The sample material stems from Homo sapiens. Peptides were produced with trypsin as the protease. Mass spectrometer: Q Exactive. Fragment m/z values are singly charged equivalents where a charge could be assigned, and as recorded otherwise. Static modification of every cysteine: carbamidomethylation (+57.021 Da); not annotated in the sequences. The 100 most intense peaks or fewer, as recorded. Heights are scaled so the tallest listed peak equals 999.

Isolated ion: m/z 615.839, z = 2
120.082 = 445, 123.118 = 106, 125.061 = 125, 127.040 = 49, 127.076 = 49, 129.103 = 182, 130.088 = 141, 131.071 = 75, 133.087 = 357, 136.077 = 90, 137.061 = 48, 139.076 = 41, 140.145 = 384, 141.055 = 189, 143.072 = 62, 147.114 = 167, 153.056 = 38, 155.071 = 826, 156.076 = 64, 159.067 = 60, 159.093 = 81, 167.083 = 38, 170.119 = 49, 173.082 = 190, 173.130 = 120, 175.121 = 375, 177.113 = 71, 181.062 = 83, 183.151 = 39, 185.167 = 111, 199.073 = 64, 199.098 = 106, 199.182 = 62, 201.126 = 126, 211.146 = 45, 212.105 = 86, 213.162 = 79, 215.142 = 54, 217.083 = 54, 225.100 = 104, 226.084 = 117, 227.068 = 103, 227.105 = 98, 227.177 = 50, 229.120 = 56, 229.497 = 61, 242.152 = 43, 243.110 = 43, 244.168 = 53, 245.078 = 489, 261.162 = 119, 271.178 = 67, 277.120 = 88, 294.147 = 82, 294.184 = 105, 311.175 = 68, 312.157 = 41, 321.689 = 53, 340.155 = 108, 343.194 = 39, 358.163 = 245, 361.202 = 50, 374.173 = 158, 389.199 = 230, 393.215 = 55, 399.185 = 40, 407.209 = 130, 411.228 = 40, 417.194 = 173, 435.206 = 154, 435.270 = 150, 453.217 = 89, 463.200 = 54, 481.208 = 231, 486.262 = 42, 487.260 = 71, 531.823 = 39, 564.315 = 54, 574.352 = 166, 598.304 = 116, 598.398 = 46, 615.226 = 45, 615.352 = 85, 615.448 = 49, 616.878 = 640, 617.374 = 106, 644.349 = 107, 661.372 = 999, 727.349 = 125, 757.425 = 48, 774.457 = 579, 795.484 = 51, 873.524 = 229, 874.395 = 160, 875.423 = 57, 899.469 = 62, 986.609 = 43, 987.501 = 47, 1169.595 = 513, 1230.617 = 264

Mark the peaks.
{"175.12": "y1", "435.27": "y3", "564.32": "y4", "661.37": "y5", "774.46": "y6", "873.52": "y7", "986.61": "y8", "245.08": "b2", "358.16": "b3", "271.18": "y2-NH3", "644.35": "y5-NH3", "757.43": "y6-NH3", "227.07": "b2-H2O", "340.16": "b3-H2O", "217.08": "a2", "374.17": "int(PEF)", "487.26": "int(LPEF)", "120.08": "imm. F"}

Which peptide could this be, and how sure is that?
EDLVLPEFLR (99%)

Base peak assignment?
m/z 661.372 is identified as y5, representing the last 5 residues (PEFLR), charge 1+.

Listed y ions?
y1, y3, y4, y5, y6, y7 and y8.

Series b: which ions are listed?
b2 and b3.

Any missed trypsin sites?
There are none.